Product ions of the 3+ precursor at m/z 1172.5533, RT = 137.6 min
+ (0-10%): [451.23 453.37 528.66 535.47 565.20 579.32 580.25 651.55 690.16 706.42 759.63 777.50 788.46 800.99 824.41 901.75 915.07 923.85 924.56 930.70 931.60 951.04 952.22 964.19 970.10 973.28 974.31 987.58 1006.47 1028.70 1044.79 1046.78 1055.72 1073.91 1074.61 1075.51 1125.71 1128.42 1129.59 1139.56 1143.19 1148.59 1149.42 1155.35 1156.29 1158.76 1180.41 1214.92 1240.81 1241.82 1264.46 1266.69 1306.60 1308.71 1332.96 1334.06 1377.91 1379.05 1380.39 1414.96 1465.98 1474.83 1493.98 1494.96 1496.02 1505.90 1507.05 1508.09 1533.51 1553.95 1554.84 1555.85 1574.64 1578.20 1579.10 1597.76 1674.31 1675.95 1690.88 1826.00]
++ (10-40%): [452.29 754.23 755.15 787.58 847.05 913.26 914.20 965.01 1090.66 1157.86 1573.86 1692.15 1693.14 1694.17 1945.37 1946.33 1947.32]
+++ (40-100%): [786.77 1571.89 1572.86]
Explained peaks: 1306.60 -> y12; 1474.83 -> y14 +PA; 1571.89 -> y15 +P; 786.77 -> y15²⁺; 913.26 -> y18²⁺ +PGV; 970.10 -> y19²⁺ +N; 1180.41 -> y23²⁺; 452.29 -> b1 +[TMTpro]-F; 759.63 -> b4 +PPL; 930.70 -> b7 +GGG; 1044.79 -> b9 +GG; 1157.86 -> b10 +I; 1214.92 -> b11 +G; 1507.05 -> b13 +YE; 754.23 -> b13²⁺; 1578.20 -> b14 +A; 1692.15 -> b15 +N; 923.85 -> b17²⁺ +PG; 1945.37 -> b18 +V; 973.28 -> b18²⁺; 1554.84 -> y15-NH3; 453.37 -> b1 iso1; 931.60 -> b7 iso1; 1158.76 -> b10 iso1; 1508.09 -> b13 iso1; 1555.85 -> y15-NH3 iso1; 1579.10 -> b14 iso1; 1693.14 -> b15 iso1; 1946.33 -> b18 iso1
Best hit: [TMTpro]-FPPLGGGGGIGYEANPGVPPATM[Oxidation]SGSMMGSDMR - 35%; else [TMTpro]-FPPLGGGGGIGYEANPGVPPATMSGSMM[Oxidation]GSDMR - 20%; else [TMTpro]-FPPLGGGGGIGYEANPGVPPATMSGSM[Oxidation]MGSDMR - 20%; else [TMTpro]-FPPLGGGGGIGYEANPGVPPATMSGSMMGSDM[Oxidation]R - 20%
Protein: Splicing factor, proline- and glutamine-rich (SFPQ, P23246)
Organism: Homo sapiens

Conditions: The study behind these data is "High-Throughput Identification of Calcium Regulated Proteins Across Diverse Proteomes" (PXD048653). Organism of origin: Homo sapiens. Recorded for this sample: strain: HEK293T; material: cell lysate, soluble fraction after heating; treatment: thermal gradient 42-62 °C (PISA). The proteins were cleaved with trypsin. The mass spectrometer used was Orbitrap Eclipse, with CID as the fragmentation method. Expect fragment mass errors of up to 0.5 m/z.